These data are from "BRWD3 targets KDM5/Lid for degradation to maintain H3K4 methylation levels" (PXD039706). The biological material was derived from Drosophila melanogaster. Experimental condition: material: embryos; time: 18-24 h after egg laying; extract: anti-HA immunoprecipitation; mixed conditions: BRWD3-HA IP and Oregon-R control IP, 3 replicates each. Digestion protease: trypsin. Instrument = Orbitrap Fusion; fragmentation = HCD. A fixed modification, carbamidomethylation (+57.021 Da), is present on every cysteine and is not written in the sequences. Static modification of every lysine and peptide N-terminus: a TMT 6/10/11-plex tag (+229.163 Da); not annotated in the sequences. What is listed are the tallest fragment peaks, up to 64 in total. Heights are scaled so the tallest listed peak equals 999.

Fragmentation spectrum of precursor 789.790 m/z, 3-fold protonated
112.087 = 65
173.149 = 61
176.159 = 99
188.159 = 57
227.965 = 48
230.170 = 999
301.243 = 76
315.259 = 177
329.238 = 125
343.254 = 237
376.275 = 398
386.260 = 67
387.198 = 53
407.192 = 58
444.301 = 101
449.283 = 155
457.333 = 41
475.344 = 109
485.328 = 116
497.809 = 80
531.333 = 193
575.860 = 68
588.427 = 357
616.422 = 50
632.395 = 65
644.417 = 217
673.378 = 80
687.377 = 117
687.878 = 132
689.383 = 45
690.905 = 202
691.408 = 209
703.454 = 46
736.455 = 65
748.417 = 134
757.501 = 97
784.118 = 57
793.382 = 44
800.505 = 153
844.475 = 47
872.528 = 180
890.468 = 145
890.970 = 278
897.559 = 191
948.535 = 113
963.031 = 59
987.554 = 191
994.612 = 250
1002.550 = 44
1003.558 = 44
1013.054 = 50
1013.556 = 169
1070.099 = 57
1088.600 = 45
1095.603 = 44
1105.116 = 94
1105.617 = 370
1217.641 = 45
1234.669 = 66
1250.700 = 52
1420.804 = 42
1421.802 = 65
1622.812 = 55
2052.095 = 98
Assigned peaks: y1 = 376.275, y2 = 475.344, y3 = 588.427, y4 = 703.454, y5 = 800.505, y6 = 897.559, y6++ = 449.283, y7 = 994.612, y7++ = 497.809, y8++ = 575.860, y10++ = 690.905, y11++ = 748.417, y16++ = 1013.054, b1 = 343.254, b2 = 444.301, b3 = 531.333, b4 = 644.417, b5 = 757.501, b6 = 872.528, b7 = 987.554, b8 = 1088.600, b9 = 1217.641, b10++ = 687.377, b14++ = 890.468, y2-H2O = 457.333, a1 = 315.259, a4 = 616.422, p-NH3+++ = 784.118, internal TER = 387.198, internal PPPD = 407.192, Imm-R-NH3 = 112.087, tag ion = 230.170, b10++ M+1 = 687.878, y10++ M+1 = 691.408, b14++ M+1 = 890.970
Interpretation: LTSIIDDTERPPPDLVK [0.99]
Theoretical neutral mass: 2366.3463 Da | Backbone bonds with an ion: 16 of 16 | Source protein: Bifocal, isoform F (bif, M9PHA0)